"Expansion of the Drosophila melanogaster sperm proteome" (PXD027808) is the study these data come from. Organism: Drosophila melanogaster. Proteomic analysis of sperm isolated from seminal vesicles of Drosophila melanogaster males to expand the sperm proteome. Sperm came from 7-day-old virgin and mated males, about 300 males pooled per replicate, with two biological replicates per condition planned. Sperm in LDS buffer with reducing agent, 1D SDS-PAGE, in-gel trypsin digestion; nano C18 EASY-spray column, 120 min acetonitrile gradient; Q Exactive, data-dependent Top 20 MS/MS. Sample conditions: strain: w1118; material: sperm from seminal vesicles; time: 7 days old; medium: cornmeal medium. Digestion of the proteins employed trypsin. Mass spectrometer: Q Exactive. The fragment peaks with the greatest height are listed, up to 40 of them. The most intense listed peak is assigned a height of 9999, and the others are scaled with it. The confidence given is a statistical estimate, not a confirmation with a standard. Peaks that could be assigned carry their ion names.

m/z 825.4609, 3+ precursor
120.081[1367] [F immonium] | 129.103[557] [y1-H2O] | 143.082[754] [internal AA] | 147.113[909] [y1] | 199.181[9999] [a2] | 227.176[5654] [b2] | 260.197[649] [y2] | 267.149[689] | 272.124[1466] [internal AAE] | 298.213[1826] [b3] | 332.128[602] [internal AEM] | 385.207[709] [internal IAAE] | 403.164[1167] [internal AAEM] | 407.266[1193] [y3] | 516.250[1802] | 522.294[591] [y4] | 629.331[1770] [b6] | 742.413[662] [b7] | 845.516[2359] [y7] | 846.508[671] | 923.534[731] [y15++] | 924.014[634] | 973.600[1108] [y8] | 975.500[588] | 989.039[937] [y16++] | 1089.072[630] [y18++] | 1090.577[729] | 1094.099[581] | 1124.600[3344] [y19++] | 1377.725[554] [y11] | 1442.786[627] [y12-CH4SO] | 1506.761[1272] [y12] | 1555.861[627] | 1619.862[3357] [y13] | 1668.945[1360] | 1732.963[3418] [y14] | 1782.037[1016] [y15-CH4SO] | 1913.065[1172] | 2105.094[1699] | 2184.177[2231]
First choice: LIAAEMILIEEQM[Oxidation]KPLLDFIK
Conf.: 0.99
Close rivals: none
Precursor error: +1.3 ppm; Matched intensity: 79%; Bonds covered: 14 of 20; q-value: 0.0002; Protein's organism: Drosophila melanogaster; Observed mass: 2473.361 Da; Order taken from the database: A4-E5, E11-M13, P15-L17